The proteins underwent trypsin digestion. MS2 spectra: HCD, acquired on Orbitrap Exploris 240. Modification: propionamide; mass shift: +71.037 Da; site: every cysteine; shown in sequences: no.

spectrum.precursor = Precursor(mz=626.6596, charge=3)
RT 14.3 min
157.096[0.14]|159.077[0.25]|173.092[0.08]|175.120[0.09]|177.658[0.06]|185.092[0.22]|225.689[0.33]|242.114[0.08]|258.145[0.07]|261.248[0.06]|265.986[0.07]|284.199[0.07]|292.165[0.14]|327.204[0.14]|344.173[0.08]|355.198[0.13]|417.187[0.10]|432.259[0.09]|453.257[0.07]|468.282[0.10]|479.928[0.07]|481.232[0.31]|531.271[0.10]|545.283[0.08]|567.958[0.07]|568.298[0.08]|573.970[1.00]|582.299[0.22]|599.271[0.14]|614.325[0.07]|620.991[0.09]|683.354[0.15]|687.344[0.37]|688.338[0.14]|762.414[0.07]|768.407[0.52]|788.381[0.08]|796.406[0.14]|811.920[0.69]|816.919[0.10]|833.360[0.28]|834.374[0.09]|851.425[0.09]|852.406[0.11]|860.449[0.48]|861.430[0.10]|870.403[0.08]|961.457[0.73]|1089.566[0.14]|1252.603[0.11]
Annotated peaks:
- int. PS-CO, 157.096
- b2, 159.077
- int. PS, 185.092
- int. PSG, 242.114
- int. SGI, 258.145
- int. GIL, 284.199
- int. YK, 292.165
- int. PSGI, 355.198
- y3, 432.259
- int. PSGIL, 468.282
- y8^2+, 481.232
- y9^2+, 545.283
- y15^3+, 573.970
- parent-NH3^3+, 620.991
- y11^2+, 683.354
- y13^2+, 768.407
- b15^2+, 788.381
- y14^2+, 811.920
- y15^2+, 860.449
- y8, 961.457
- y9, 1089.566
- y10, 1252.603
Best candidate: GTPSGILYKPSSEEERK
Confidence in the match: 99%
PTMs: none | Formula: C81H132N22O29 | Mass error: +2.1 ppm | Cleavages seen: 9 of 16 | Order not shown by the fragments: G1-T2, G5-I6, P10-E14, R16-K17